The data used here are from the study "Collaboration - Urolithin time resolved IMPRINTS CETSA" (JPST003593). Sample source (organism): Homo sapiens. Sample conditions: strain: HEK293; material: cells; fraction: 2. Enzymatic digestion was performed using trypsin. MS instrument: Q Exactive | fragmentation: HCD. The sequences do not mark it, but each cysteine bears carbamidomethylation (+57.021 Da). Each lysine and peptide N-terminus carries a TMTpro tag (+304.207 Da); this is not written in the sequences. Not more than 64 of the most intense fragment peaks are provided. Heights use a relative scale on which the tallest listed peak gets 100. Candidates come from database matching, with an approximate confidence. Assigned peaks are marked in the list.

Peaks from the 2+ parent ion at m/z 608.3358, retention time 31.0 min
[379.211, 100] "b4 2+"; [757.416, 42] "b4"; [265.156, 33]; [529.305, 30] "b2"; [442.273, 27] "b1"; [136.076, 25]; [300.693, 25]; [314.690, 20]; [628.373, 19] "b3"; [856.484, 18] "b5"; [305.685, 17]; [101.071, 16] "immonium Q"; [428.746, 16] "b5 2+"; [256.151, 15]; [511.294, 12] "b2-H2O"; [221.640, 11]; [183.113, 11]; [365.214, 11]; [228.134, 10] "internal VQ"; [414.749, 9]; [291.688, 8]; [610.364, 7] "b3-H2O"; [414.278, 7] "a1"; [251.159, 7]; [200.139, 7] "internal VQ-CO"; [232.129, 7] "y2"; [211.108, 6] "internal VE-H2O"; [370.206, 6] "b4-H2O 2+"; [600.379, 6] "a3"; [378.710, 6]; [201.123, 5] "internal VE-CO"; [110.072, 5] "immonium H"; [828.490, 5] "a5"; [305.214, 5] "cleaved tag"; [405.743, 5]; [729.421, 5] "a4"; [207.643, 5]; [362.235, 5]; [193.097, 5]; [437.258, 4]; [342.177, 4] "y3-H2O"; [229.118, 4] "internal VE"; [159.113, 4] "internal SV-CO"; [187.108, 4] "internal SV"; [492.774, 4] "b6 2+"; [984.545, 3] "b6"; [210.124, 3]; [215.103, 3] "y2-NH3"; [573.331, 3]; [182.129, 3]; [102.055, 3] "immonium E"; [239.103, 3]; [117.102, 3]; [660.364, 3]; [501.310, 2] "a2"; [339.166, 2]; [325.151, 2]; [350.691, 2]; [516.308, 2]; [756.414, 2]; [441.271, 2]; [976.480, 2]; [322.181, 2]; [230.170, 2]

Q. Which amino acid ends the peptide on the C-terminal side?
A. The residue is asparagine (N).

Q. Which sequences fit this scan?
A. HSVEVQVN, 0.98

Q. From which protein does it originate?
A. Putative cytosolic acyl coenzyme A thioester hydrolase-like (ACOT7L, Q6ZUV0), residues 56 to 63; it is shared, with other genes numbering 1.